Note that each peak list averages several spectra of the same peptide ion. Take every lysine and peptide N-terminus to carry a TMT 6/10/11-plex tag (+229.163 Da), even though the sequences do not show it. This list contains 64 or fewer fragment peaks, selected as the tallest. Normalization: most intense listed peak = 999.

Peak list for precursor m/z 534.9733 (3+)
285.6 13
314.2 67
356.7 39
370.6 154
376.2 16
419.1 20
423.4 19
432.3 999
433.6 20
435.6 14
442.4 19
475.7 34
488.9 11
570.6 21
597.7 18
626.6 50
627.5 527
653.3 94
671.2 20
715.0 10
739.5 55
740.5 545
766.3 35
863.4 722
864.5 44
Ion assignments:
ion	m/z
y5	653.3
y6 +I	766.3
y7 +P	863.4
y7++	432.3
b2 +IV	442.4
b3 +Q	570.6
b4 +G	627.5
b4++	314.2
b5 +L	740.5
b5++	370.6
b7++ +PI	475.7
y7 iso1	864.5
Top candidate: IVQGLPIDEFSR (99%)
Formula: C70[13C]4H120N17[15N]O21 | Calculated monoisotopic mass: 1601.8980 Da | Matched intensity: 91% | Bond coverage: 6 of 11 | From protein: Malate dehydrogenase, cytoplasmic (Q08062) | Organism: Zea mays

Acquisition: The sample comes from Zea mays. For these spectra the fragmentation method was CID. Fragments were measured at unit resolution, so match them within 0.5 m/z.